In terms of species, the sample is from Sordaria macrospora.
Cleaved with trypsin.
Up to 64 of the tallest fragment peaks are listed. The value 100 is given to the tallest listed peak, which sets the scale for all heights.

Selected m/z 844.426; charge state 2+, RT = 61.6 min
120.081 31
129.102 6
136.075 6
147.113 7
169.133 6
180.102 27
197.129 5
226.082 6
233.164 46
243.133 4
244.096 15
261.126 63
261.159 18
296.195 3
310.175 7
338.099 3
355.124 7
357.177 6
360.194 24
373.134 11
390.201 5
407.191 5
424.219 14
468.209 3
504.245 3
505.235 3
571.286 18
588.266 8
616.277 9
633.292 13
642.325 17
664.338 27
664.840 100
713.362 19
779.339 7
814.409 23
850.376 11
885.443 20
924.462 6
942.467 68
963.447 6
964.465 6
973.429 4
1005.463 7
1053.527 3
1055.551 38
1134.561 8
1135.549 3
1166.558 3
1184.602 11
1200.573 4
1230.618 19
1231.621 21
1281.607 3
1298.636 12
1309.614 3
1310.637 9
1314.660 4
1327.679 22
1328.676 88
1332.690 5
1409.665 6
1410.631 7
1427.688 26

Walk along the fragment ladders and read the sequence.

The uncharged mass of the precursor at m/z 844.426 (2+) is 1686.837 Da.

y ladder (C-terminus first), start = water + proton (19.018):
y1 147.113: +128.095 = K
y2 310.175: +163.062 = Y
y3 424.219: +114.044 = N
y4 571.286: +147.067 = F
y5 642.325: +71.039 = A
y6 713.362: +71.037 = A
y7 814.409: +101.047 = T
y8 885.443: +71.034 = A
y9 942.467: +57.024 = G
y10 1055.551: +113.084 = L/I
y11 1184.602: +129.051 = E
y12 1298.636: +114.034 = N
y13 1427.688: +129.052 = E
How far from the last y ion to MH+? 260.16 = a gap that could be F + L/I

b ions read from the N-terminal end; the starting point is a proton (1.007):
b2 261.159: +260.152 = a gap that could be F + L/I
b3 390.201: +129.042 = E
b4 504.245: +114.044 = N
b5 633.292: +129.047 = E

Result: {260.152}ENELGATAAFNYK, incomplete where a mass is shown. Each L may be isoleucine.

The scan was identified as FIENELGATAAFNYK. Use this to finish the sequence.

260.152 Da is FI, whose residues add up to 260.152.
The peptide's calculated mass is 1686.825 Da.

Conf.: fairly confident, 90%
Peak assignments: y1 at 147.113, y2 at 310.175, y3 at 424.219, y4 at 571.286, y5 at 642.325, y6 at 713.362, y7 at 814.409, y8 at 885.443, y9 at 942.467, y10 at 1055.551, y11 at 1184.602, y12 at 1298.636, y13 at 1427.688, b2 at 261.159, b3 at 390.201, b4 at 504.245, b5 at 633.292, y1-H2O at 129.102, y3-NH3 at 407.191, y9-H2O at 924.462, y12-NH3 at 1281.607, y13-H2O at 1409.665, a2 at 233.164, int IE at 243.133, int ENE-H2O at 355.124, int IEN at 357.177, int ENE at 373.134, imm(F) at 120.081, imm(Y) at 136.075
Apparently also in the isolation window: LM(ox)VPPGLLATGTDEEK, 2+, precursor 843.93. Ions: b2 at 261.126, b3 at 360.194, y7 at 779.339, y8 at 850.376, y12 at 1230.618, y13 at 1327.679